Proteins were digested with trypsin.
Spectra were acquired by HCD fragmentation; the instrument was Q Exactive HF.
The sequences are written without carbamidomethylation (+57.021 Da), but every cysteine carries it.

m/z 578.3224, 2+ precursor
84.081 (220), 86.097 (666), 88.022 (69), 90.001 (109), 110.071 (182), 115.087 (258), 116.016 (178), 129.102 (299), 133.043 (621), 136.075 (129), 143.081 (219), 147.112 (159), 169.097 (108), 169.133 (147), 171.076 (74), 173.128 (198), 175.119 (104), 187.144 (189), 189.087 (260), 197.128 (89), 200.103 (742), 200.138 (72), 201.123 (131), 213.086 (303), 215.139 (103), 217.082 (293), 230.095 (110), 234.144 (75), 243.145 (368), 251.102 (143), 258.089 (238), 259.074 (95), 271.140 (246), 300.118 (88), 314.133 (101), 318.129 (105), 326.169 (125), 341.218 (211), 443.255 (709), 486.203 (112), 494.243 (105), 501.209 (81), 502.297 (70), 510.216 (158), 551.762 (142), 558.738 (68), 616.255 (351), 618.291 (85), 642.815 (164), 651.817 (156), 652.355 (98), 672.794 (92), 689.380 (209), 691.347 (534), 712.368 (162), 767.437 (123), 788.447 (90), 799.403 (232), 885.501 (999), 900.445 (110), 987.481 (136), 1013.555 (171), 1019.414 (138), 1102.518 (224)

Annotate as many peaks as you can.
y1 +K 147.11, y2 +S 234.14, y6 689.38, y7 +V 788.45, y8 +P 885.50, y8^2 443.26, y10 +GA 1013.56, b2 +AA 143.08, b3 +G 200.10, b4 +A 271.14, y1-H2O 129.10, a2 115.09, a4 243.15, int PVE 326.17, Imm-K-NH3 84.08, Imm-L/I 86.10

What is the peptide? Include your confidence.
AAGAPVEVNISK
Confidence: confident, 99%
Competing matches: none in contention

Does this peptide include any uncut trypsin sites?
Zero missed sites.